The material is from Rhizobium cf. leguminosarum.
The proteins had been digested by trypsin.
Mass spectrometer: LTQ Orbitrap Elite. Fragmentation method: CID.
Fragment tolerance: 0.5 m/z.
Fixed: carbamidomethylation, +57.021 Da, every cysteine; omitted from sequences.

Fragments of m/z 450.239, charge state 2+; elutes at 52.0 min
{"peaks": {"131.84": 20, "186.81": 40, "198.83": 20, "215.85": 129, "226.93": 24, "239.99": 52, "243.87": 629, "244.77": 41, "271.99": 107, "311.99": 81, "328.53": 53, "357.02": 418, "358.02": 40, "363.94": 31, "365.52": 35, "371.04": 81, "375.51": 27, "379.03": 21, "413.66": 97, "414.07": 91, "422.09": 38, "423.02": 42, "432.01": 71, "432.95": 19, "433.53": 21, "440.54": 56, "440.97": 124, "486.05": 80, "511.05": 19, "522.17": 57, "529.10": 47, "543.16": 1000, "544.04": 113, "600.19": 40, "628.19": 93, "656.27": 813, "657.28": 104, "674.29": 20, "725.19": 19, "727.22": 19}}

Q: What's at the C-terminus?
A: R, arginine.

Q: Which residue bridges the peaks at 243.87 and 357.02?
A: Here the gap is 113.15, a match for leucine or isoleucine (L/I) with its residue mass of 113.08.

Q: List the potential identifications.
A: GWLGDVPR (confident)

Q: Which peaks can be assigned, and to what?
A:
215.85	a2
226.93	b2-NH3
243.87	b2
271.99	y2
328.53	y6(2+)
357.02	b3
358.02	b3+i
371.04	y3
414.07	b4
440.97	precursor-H2O(2+)
486.05	y4
511.05	b5-H2O
529.10	b5
543.16	y5
544.04	y5+i
600.19	a6
628.19	b6
656.27	y6
657.28	y6+i
725.19	b7

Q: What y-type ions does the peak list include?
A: y2, y3, y4, y5 and y6.